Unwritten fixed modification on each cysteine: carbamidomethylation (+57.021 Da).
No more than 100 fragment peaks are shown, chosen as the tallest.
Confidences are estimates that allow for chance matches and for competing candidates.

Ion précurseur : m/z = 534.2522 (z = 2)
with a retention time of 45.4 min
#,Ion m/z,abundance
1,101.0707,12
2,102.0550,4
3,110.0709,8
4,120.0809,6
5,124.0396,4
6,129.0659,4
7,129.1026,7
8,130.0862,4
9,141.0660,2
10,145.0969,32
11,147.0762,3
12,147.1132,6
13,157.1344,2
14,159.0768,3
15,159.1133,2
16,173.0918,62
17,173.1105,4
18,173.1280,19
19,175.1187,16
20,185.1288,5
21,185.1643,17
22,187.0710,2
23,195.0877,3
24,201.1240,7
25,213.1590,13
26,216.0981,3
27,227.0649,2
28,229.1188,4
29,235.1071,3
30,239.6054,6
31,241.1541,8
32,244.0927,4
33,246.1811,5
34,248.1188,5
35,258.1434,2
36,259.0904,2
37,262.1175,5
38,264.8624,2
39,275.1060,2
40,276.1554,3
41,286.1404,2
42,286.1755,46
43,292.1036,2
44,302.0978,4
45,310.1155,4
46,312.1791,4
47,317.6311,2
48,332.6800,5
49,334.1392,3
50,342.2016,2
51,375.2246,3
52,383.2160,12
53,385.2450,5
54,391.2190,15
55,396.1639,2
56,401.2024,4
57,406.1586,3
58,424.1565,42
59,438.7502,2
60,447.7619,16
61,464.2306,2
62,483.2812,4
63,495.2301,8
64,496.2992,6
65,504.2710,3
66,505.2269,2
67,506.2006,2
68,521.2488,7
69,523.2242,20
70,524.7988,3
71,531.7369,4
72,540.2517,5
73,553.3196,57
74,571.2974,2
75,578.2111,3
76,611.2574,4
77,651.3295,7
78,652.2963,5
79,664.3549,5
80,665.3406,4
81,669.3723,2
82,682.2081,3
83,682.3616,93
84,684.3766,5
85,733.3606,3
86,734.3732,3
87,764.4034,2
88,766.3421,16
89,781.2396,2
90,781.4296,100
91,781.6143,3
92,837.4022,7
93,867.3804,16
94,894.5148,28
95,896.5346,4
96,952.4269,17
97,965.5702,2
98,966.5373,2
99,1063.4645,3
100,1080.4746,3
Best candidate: SITNMGGTMR
Assignment confidence: 90%
Other possibilities: none in contention
Precursor mass error: -0.1 ppm
Share of listed intensity explained: 9%
Backbone bonds with an ion: 6 of 9
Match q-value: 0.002
Source protein: CTP synthase (pyrG, A0A6N2SFB1)
Organism: Bacteroides intestinalis
Fragment matches: 173.13 -> a2 | 175.12 -> y1 | 201.12 -> b2 | 464.23 -> y4 | 521.25 -> y5 | 652.30 -> y6 | 766.34 -> y7 | 867.38 -> y8
Likely also present: TAIVEGLAHR (2+), giving 173.09 -> b2 | 286.18 -> b3 | 312.18 -> y2 | 383.22 -> y3 | 385.25 -> b4 | 496.30 -> y4 | 553.32 -> y5 | 682.36 -> y6 | 781.43 -> y7 | 894.51 -> y8

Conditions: The peptides result from digestion with trypsin. Instrument: Orbitrap Exploris 480 (fragmentation by HCD).